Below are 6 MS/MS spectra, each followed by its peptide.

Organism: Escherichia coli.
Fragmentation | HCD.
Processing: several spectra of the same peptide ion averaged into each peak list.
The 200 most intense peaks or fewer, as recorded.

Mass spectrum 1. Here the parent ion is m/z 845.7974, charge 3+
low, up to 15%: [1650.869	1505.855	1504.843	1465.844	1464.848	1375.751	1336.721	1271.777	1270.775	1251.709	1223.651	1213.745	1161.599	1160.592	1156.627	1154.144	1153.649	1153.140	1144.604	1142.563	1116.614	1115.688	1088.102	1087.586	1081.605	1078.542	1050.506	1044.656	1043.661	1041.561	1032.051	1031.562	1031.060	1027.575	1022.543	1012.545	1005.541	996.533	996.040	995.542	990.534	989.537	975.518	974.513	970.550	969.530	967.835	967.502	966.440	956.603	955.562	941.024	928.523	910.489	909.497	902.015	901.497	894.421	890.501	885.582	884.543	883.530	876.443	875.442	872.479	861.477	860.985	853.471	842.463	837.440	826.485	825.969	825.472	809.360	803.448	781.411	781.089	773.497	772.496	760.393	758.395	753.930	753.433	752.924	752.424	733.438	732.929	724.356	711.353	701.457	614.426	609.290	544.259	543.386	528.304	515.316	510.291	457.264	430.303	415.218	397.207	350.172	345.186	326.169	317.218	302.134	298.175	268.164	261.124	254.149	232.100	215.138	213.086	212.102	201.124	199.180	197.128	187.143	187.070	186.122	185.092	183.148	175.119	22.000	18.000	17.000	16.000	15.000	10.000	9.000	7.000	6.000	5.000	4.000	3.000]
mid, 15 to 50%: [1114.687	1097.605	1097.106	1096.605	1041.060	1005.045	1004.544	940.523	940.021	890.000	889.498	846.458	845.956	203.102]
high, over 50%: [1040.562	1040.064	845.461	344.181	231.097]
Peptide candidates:
  TEIIAETGAGQH(cam)GVASALASALLGLK | 99%
Monoisotopic mass: 2534.3704 Da
Backbone bonds with an ion: 21 of 25
Matched peaks:
317.22  y3
430.30  y4
543.39  y5
614.43  y6
701.46  y7
772.50  y8
885.58  y9
956.60  y10
1043.66  y11
1114.69  y12
1213.75  y13
1270.78  y14
1464.85  y15
732.93  y15++
825.47  y17++
860.99  y18++
889.50  y19++
940.02  y20++
1004.54  y21++
1040.06  y22++
1096.61  y23++
1153.14  y24++
231.10  b2
344.18  b3
457.26  b4
528.30  b5
758.40  b7
711.35  b14++
995.54  y21-H2O++
1031.06  y22-H2O++
1087.59  y23-H2O++
1088.10  y23-NH3++
213.09  b2-H2O
326.17  b3-H2O
510.29  b5-H2O
203.10  a2
302.13  int. AET
415.22  int. IAET
232.10  b2 13C
345.19  b3 13C
733.44  y15++ 13C
773.50  y8 13C
825.97  y17++ 13C
861.48  y18++ 13C
890.00  y19++ 13C
890.50  y19++ 13C2
940.52  y20++ 13C
941.02  y20++ 13C2
996.04  y21-H2O++ 13C
996.53  y21-H2O++ 13C2
1005.05  y21++ 13C
1005.54  y21++ 13C2
1031.56  y22-H2O++ 13C
1032.05  y22-H2O++ 13C2
1040.56  y22++ 13C
1041.06  y22++ 13C2
1041.56  y22++ 13C3
1044.66  y11 13C
1097.11  y23++ 13C
1097.61  y23++ 13C2
1115.69  y12 13C
1153.65  y24++ 13C
1154.14  y24++ 13C2
1271.78  y14 13C
1465.84  y15 13C

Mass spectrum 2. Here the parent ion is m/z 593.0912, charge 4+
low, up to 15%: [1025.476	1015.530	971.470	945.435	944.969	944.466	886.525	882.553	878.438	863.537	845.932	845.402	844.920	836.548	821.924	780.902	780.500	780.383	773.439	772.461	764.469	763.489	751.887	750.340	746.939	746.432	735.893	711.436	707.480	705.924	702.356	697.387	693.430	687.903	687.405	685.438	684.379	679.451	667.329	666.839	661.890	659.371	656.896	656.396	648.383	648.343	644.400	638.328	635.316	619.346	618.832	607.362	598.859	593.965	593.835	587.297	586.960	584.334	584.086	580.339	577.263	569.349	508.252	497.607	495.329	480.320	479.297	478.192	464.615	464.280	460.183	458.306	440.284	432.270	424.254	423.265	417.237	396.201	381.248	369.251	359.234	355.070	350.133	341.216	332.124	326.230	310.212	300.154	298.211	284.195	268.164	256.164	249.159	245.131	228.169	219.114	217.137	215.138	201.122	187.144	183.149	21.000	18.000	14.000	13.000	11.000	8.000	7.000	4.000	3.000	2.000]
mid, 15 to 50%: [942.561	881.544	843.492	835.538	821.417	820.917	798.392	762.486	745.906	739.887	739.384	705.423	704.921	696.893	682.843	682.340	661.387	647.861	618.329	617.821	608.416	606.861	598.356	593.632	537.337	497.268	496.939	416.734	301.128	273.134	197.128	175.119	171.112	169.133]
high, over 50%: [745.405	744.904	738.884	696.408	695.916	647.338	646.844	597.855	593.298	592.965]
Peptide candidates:
  VAIKGPLTTPVGGGIRS(ph)LNVALR | 90%
Monoisotopic mass: 2368.3356 Da
Backbone bonds with an ion: 10 of 22
Matched peaks:
175.12  y1
458.31  y4
685.44  y6
618.33  y11++
646.84  y12++
744.90  y14++
496.94  y14+++
171.11  b2
284.20  b3
679.45  b7
780.50  b8
881.54  b9
569.35  y11-H3PO4++
597.86  y12-H3PO4++
638.33  y12-NH3++
695.92  y14-H3PO4++
735.89  y14-H2O++
762.49  b8-H2O
863.54  b9-H2O
432.27  b9-H2O++
268.16  int. GPL
300.15  int. TTP
497.27  y14+++ 13C
497.61  y14+++ 13C2
598.36  y12-H3PO4++ 13C
598.86  y12-H3PO4++ 13C2
618.83  y11++ 13C
647.34  y12++ 13C
696.41  y14-H3PO4++ 13C
745.41  y14++ 13C
745.91  y14++ 13C2
763.49  b8-H2O 13C
882.55  b9 13C

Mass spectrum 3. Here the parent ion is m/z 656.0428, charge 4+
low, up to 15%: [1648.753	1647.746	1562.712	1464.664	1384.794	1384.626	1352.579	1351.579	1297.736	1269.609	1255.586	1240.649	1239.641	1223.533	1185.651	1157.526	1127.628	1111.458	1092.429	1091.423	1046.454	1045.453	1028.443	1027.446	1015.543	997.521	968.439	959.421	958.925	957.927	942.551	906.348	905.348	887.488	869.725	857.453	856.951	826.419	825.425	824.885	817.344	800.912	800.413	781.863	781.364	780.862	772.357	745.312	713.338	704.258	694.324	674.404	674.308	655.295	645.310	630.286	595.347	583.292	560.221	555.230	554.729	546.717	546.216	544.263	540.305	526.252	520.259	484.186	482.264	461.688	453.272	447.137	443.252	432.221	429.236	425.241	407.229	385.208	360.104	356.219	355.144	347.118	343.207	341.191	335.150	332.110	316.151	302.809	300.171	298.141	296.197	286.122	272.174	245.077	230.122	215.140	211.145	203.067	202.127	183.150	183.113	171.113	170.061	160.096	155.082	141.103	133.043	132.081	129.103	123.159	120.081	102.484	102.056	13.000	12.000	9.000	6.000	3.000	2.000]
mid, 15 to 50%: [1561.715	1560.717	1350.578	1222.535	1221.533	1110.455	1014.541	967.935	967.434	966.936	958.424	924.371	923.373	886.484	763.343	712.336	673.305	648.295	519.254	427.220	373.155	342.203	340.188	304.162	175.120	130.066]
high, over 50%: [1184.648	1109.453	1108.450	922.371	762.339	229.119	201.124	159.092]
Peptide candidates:
  DILSDEPGM(ox)SPLEIWC(cam)NESQER | 95%
Monoisotopic mass: 2620.1421 Da
Backbone bonds with an ion: 17 of 21
Matched peaks:
175.12  y1
304.16  y2
432.22  y3
519.25  y4
648.30  y5
762.34  y6
922.37  y7
461.69  y7++
1108.45  y8
554.73  y8++
1221.53  y9
1350.58  y10
1560.72  y12
780.86  y12++
1647.75  y13
229.12  b2
342.20  b3
429.24  b4
544.26  b5
673.31  b6
630.29  y5-H2O
745.31  y6-NH3
905.35  y7-NH3
1091.42  y8-NH3
546.22  y8-NH3++
526.25  b5-H2O
201.12  a2
645.31  a6
155.08  int. PG
183.15  int. PL-CO
203.07  int. SD
211.15  int. PL
245.08  int. DE
272.17  int. IW-CO
298.14  int. LSD-H2O
300.17  int. IW
316.15  int. LSD
332.11  int. SDE
340.19  int. PLE
347.12  int. WC(cam)
356.22  int. LEI
427.22  int. SPLE
453.27  int. PLEI
102.06  imm E
133.04  imm C(cam)
159.09  imm W
160.10  imm W 13C
202.13  a2 13C
230.12  b2 13C
341.19  int. PLE 13C
343.21  b3 13C
520.26  y4 13C
546.72  y8-NH3++ 13C
555.23  y8++ 13C
674.31  b6 13C
763.34  y6 13C
781.36  y12++ 13C
781.86  y12++ 13C2
906.35  y7-NH3 13C
923.37  y7 13C
924.37  y7 13C2
1092.43  y8-NH3 13C
1109.45  y8 13C
1110.46  y8 13C2
1111.46  y8 13C3
1222.54  y9 13C
1223.53  y9 13C2
1351.58  y10 13C
1352.58  y10 13C2
1561.72  y12 13C
1562.71  y12 13C2
1648.75  y13 13C

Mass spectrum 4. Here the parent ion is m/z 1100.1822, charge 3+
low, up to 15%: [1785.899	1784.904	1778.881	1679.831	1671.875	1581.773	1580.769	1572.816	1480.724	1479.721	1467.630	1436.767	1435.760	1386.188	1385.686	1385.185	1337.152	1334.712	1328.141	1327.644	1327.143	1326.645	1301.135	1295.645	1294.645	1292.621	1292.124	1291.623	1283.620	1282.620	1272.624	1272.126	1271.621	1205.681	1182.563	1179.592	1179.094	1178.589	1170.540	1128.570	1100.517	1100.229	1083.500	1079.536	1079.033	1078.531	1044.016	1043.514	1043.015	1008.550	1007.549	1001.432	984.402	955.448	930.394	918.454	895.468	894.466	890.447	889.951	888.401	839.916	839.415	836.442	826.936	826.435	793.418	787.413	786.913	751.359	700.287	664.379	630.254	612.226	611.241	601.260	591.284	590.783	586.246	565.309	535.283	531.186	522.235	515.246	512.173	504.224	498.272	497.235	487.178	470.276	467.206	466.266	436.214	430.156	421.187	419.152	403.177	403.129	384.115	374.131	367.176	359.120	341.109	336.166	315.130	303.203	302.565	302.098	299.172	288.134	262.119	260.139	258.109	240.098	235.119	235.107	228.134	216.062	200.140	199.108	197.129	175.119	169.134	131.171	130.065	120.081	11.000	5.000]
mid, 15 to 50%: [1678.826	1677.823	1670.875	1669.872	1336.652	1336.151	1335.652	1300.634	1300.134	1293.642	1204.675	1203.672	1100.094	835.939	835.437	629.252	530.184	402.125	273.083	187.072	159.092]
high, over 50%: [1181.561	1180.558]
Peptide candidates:
  (succ)-DGEQVAGGETVANWDPHTMPVITEVSGFVR | 99%
Monoisotopic mass: 3297.5248 Da
Backbone bonds with an ion: 19 of 29
Matched peaks:
175.12  y1
565.31  y5
664.38  y6
793.42  y7
894.47  y8
1007.55  y9
1203.67  y11
1334.71  y12
1435.76  y13
1572.82  y14
786.91  y14++
1669.87  y15
835.44  y15++
1784.90  y16
1043.02  y18++
1078.53  y19++
1178.59  y21++
1271.62  y23++
1300.13  y24++
1335.65  y25++
1385.19  y26++
826.44  y15-H2O++
1291.62  y24-NH3++
1326.65  y25-H2O++
169.13  int. PV-CO
187.07  int. GE
197.13  int. PV
200.14  int. QV-CO
228.13  int. QV
235.12  int. PH
240.10  int. EQ-H2O
258.11  int. EQ
299.17  int. QVA
315.13  int. GEQ
336.17  int. PHT
467.21  int. PHTM
120.08  imm F
159.09  imm W
787.41  y14++ 13C
826.94  y15-H2O++ 13C
835.94  y15++ 13C
836.44  y15++ 13C2
895.47  y8 13C
1008.55  y9 13C
1043.51  y18++ 13C
1044.02  y18++ 13C2
1079.03  y19++ 13C
1079.54  y19++ 13C2
1179.09  y21++ 13C
1179.59  y21++ 13C2
1204.68  y11 13C
1205.68  y11 13C2
1272.13  y23++ 13C
1272.62  y23++ 13C2
1292.12  y24-NH3++ 13C
1292.62  y24-NH3++ 13C2
1300.63  y24++ 13C
1301.14  y24++ 13C2
1327.14  y25-H2O++ 13C
1327.64  y25-H2O++ 13C2
1328.14  y25-H2O++ 13C3
1336.15  y25++ 13C
1336.65  y25++ 13C2
1337.15  y25++ 13C3
1385.69  y26++ 13C
1386.19  y26++ 13C2
1436.77  y13 13C
1670.88  y15 13C
1671.88  y15 13C2
1785.90  y16 13C

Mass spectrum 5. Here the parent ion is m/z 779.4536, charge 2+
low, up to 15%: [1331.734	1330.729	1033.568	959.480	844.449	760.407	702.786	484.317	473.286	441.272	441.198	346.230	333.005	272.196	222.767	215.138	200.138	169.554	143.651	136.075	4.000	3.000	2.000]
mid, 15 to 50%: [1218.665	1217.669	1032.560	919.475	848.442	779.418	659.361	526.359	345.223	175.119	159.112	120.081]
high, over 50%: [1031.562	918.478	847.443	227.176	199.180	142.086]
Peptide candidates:
  ILIK(cm)LASTWEGIR | 90%
Monoisotopic mass: 1556.8926 Da
Backbone bonds with an ion: 4 of 12
Matched peaks:
175.12  y1
345.22  y3
227.18  b2
526.36  b4
441.27  b8-NH3++
199.18  a2
484.32  int. IK(cm)LA
346.23  y3 13C

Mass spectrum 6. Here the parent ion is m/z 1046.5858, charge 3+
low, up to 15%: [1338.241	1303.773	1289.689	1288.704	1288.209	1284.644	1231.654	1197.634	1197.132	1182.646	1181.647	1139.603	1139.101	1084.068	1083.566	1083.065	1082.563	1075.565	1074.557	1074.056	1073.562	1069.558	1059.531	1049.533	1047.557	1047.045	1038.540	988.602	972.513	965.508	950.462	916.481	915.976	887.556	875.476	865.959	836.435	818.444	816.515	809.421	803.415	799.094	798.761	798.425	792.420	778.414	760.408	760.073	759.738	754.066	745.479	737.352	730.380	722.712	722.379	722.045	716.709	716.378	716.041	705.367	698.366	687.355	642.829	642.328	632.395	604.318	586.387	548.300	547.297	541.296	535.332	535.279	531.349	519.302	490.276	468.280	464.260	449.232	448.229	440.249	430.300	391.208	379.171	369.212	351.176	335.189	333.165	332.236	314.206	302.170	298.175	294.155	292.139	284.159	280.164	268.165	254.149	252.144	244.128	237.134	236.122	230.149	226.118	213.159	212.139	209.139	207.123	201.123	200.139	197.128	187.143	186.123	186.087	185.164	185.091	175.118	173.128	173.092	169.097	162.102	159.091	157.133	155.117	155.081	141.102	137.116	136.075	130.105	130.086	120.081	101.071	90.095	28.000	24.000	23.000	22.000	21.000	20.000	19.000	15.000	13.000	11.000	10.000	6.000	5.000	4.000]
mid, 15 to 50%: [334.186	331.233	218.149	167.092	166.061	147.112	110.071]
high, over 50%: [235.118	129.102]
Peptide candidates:
  TKPHVNVGT(cam)IGHVDHGKTTLTAAITTVLAK | 90%
Monoisotopic mass: 3136.7357 Da
Backbone bonds with an ion: 15 of 29
Matched peaks:
147.11  y1
218.15  y2
331.23  y3
430.30  y4
531.35  y5
632.40  y6
745.48  y7
816.52  y8
887.56  y9
988.60  y10
1303.77  y13
1181.65  y23++
1288.21  y25++
230.15  b2
464.26  b4
1197.13  b23++
129.10  y1-H2O
130.09  y1-NH3
200.14  y2-H2O
201.12  y2-NH3
314.21  y3-NH3
212.14  b2-H2O
226.12  int. TAA-H2O
244.13  int. TAA
284.16  int. TTV-H2O
294.16  int. GHV
302.17  int. TTV
334.19  int. PHV
351.18  int. HVN
448.23  int. PHVN
547.30  int. PHVNV
604.32  int. PHVNVG
110.07  imm H
130.11  y1-H2O 13C
332.24  y3 13C
335.19  int. PHV 13C
449.23  int. PHVN 13C
548.30  int. PHVNV 13C
1197.63  b23++ 13C
1288.70  y25++ 13C